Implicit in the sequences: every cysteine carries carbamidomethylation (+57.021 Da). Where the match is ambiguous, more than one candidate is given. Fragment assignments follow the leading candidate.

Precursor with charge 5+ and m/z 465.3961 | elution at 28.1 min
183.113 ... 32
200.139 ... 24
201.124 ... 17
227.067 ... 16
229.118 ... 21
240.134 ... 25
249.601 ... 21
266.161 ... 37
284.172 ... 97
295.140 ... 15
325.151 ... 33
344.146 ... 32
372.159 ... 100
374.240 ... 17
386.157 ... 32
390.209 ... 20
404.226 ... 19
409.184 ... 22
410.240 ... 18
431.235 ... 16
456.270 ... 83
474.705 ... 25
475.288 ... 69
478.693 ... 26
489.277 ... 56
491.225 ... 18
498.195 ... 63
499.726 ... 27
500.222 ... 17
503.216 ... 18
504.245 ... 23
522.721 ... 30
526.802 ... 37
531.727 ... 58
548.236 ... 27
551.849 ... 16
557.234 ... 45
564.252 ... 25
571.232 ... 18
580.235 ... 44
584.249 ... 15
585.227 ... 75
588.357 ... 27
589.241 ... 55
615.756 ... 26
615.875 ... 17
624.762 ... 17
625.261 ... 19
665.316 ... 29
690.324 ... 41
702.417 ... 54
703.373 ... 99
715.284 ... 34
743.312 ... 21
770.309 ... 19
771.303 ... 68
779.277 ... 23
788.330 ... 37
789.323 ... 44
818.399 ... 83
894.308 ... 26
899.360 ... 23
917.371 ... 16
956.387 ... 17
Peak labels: {"y2 +HK": 284.172, "y6(2+)": 409.184, "y7(2+) +M": 474.705, "y8(2+) +G": 503.216, "y9(2+) +G": 531.727, "y10(2+) +D": 589.241, "y11(2+) +A": 624.762, "b6": 789.323, "b7 +Q": 917.371, "y2-H2O": 266.161, "y9-CH4SO(2+)": 499.726, "y9-H2O(2+)": 522.721, "y10-H2O(2+)": 580.235, "y11-H2O(2+)": 615.756, "b2-H2O": 227.067, "b4-H2O": 498.195, "b4-H2O(2+)": 249.601, "b5-H2O": 585.227, "b6-H2O": 771.303, "b6-H2O(2+)": 386.157, "b7-H2O": 899.360, "b8-H2O": 956.387, "b8-H2O(2+)": 478.693, "y11(2+) iso1": 625.261}
Plausible peptides:
1) EDDRSWQGTADGGMM[+15.9949]DRDHK	0.80
2) EDDRSWQGTADGGM[+15.9949]MDRDHK	0.10
Precursor neutral mass: 2321.944 Da

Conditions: Organism(s): Homo sapiens. The digest was prepared with trypsin. Fragmentation: HCD.